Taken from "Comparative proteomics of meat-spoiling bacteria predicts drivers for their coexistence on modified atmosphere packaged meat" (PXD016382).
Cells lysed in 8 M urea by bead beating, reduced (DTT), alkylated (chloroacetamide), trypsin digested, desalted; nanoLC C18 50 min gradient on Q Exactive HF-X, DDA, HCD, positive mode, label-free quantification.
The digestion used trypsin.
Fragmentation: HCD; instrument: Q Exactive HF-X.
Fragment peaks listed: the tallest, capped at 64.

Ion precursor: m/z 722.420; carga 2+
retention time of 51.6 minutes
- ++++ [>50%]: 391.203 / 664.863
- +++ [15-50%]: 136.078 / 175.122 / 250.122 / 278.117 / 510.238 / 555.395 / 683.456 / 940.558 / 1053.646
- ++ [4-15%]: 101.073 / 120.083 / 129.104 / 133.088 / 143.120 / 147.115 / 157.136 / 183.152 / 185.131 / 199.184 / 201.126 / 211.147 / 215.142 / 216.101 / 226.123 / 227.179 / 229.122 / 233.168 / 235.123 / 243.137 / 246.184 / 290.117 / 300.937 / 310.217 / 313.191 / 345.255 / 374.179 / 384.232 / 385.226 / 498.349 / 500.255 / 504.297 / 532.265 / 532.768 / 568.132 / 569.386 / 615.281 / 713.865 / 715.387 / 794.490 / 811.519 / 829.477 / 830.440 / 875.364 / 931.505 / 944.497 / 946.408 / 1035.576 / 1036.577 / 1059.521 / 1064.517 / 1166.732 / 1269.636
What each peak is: 147.12 = y1 | 246.18 = y2 | 345.26 = y3 | 555.40 = y5 | 683.46 = y7 | 811.52 = y8 | 940.56 = y9 | 1053.65 = y10 | 1166.73 = y11 | 278.12 = b2 | 391.20 = b3 | 129.10 = y1-H2O | 794.49 = y8-NH3 | 374.18 = b3-NH3 | 250.12 = a2 | 226.12 = int(GAP) | 310.22 = int(PIV) | 101.07 = imm. Q | 136.08 = imm. Y
Likeliest peptide: NYLLEQGAPIVVK (high)
Bonds covered: 9 of 12
Protein match: Phosphoribosylamine--glycine ligase (purD, A0A1D2LE71)
Organism: Brochothrix thermosphacta
Precursor neutral mass: 1442.825 Da
Further peaks fit a co-eluting peptide: DLRDDMEAPLLR/2 at m/z 722.38, with 175.12 = y1 | 229.12 = b2 | 385.23 = b3 | 498.35 = y4 | 500.26 = b4 | 569.39 = y5 | 615.28 = b5 | 829.48 = y7 | 875.36 = b7 | 944.50 = y8 | 946.41 = b8 | 1269.64 = b11